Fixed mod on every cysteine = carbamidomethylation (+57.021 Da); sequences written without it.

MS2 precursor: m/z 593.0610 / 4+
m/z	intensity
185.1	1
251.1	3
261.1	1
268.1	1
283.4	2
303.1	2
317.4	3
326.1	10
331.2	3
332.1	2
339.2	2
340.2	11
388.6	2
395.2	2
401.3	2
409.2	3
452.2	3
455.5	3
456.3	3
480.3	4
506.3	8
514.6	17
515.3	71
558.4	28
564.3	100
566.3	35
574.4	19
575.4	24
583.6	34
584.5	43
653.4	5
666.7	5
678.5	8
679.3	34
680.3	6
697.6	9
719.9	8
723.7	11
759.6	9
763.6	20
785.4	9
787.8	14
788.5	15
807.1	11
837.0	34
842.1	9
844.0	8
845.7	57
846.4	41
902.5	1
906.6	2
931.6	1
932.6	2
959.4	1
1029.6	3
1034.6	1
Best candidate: R[Label:13C(6)]CGADIPSQEADK[Label:2H(4)]MFFLIEK[Label:2H(4)] (85%)
Modified residues: a heavy SILAC label on R1, a SILAC label on K13 and a SILAC label on K20
Calculated monoisotopic mass: 2368.2102 Da
Precursor error: +2.0 ppm
Intensity explained: 43%
Bond coverage: 8 of 19
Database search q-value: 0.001
Source protein: Interferon-induced GTP-binding protein Mx2 (MX2, P20592)
Observed mass: 2368.215 Da
Peak annotations: 340.2 [b(6)++], 388.6 [b(7)++], 506.3 [y(4)], 564.3 [y(14)+++], 566.3 [b(5)], 653.4 [y(5)], 679.3 [b(6)], 680.3 [b(6) 13C], 697.6 [b(18)+++], 719.9 [b(13)++], 785.4 [b(14)++], 788.5 [y(13)-H2O++], 837.0 [y(14)-H2O++], 845.7 [y(14)++]

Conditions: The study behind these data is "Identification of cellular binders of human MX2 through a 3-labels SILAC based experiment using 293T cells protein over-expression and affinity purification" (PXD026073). The sample was prepared from Homo sapiens. Conditions of this sample: strain: 293T; material: cell lysate; extract: streptavidin affinity purification. Proteins were cut into peptides with trypsin. Acquired on LTQ Orbitrap Velos. Fragment tolerance: 0.5 m/z.